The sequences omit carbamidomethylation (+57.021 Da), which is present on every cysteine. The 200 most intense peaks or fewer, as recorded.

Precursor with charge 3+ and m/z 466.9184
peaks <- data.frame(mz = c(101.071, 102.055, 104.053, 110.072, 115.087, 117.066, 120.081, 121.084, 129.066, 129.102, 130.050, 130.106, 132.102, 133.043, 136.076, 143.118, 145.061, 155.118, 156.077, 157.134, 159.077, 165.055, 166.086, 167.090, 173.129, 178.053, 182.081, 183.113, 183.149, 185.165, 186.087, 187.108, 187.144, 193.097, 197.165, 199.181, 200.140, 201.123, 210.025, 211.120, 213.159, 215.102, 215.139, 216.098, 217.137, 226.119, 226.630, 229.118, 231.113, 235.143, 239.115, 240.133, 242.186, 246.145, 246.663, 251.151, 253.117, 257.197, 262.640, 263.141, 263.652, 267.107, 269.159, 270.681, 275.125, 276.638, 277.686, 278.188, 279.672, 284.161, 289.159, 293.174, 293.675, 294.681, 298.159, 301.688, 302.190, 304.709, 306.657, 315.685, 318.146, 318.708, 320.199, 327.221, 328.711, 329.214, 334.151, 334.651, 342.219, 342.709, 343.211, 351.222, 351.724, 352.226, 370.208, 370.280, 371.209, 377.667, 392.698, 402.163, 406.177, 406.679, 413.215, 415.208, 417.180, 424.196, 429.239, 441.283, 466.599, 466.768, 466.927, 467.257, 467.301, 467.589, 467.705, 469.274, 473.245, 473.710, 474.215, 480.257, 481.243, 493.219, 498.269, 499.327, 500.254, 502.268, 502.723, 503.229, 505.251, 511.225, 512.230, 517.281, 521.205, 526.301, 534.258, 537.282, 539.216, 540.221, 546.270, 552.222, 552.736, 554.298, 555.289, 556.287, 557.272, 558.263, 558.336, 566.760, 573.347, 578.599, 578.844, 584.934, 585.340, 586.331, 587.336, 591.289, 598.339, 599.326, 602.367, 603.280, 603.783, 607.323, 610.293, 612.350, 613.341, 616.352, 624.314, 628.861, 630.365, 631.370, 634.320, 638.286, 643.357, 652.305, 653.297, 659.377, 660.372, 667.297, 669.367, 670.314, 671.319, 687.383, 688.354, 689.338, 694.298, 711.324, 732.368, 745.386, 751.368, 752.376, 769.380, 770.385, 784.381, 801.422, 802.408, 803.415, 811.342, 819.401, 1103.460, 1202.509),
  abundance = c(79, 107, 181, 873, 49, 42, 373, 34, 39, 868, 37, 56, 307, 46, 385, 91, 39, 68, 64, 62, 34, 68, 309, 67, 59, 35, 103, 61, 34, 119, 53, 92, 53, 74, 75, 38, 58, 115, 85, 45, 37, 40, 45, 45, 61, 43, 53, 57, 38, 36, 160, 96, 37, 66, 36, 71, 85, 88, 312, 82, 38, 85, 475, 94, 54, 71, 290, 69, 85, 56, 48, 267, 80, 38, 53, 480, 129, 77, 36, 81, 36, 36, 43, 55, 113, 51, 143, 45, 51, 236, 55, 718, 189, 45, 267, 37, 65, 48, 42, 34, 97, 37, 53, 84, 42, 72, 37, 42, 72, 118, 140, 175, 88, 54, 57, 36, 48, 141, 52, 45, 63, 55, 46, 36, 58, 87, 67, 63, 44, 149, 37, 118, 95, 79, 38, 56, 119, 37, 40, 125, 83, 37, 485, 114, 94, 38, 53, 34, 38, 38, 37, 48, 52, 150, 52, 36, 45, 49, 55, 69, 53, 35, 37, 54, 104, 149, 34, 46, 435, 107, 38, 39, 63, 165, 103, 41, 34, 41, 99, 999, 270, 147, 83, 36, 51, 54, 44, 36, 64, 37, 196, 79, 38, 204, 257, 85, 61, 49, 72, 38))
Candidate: KKEMLVDGQTHL (confidence 99%)
Mods: none; Molecular formula: C60H103N17O19S; Calculated mass: 1397.7337 Da; Error: -0.2 ppm; Intensity explained: 35%; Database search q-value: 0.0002; Measured neutral mass: 1397.733 Da
Peak annotations: 101.071 imm(Q); 102.055 imm(E); 104.053 imm(M); 110.072 imm(H); 129.102 b2^2; 132.102 y1; 251.151 y2-H2O; 257.197 b2; 269.159 y2; 315.685 b5^2; 370.208 y3; 371.209 y3 iso1; 402.163 internal-DGQT; 424.196 internal-GQTH; 473.245 internal-EMLV; 480.257 y4-H2O; 481.243 y4-NH3; 498.269 y4; 500.254 b4-NH3; 502.268 internal-KEML; 517.281 b4; 537.282 y5-H2O; 555.289 y5; 556.287 y5 iso1; 602.367 a5; 612.350 b5-H2O; 613.341 b5-NH3; 630.365 b5; 631.370 b5 iso1; 634.320 b11^2; 652.305 y6-H2O; 670.314 y6; 671.319 y6 iso1; 751.368 y7-H2O; 752.376 y7-H2O iso1; 769.380 y7; 770.385 y7 iso1

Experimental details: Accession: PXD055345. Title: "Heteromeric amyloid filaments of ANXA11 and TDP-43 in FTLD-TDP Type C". Sample source (organism): Homo sapiens. Sample details: material: prefrontal cortex, sarkosyl-insoluble filament extract; clinical group: FTLD-TDP type C; extract: sarkosyl-insoluble, chymotrypsin digest; fraction: 2. The digest was prepared with chymotrypsin. The peptide ions were fragmented by HCD; the mass spectrometer was Q Exactive Plus.